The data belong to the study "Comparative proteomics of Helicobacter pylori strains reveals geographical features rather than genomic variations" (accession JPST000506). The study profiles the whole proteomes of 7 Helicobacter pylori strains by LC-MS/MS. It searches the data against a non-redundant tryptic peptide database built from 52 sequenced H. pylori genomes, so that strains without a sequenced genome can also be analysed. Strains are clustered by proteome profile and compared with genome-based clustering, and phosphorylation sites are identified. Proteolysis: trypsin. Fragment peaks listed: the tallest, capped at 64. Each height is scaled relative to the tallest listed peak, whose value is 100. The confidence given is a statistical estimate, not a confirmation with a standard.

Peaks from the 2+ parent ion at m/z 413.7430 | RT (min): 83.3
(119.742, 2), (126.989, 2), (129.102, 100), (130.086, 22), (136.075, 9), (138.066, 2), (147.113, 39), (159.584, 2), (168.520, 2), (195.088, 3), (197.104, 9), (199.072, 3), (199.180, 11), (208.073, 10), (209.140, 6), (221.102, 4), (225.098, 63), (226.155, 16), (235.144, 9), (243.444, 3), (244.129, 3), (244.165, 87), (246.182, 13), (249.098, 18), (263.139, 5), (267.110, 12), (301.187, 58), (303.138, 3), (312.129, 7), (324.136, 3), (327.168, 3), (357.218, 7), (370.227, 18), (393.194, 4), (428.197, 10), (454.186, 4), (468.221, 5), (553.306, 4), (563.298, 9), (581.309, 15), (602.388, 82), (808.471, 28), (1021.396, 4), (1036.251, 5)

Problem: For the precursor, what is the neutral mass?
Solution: 825.471 Da [(m/z − 1.00728) × 2].

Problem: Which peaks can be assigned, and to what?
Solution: 129.102 is y1-18 | 602.388 is y6 | 225.098 is b2 | 147.113 is y1 | 130.086 is y1-17 | 370.227 is y7^2 | 581.309 is b6 | 246.182 is y2 | 197.104 is a2 | 563.298 is b6-18 | 312.129 is b3 | 468.221 is b5 | 553.306 is a6 | 244.129 is int SVG

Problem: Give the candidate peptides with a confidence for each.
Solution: {"SHSVGLVK": "99%"}

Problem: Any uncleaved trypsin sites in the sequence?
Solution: Zero.

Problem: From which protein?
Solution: dUTP diphosphatase (EC574_02335, A0A438ZMI3, Helicobacter pylori), residues 37 to 44 (other genes whose proteins hold it: 2).

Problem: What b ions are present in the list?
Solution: b2, b3, b5 and b6.

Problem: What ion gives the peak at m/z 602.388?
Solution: For m/z 602.388, the assignment is y6: the last 6 residues (SVGLVK), charge 1+.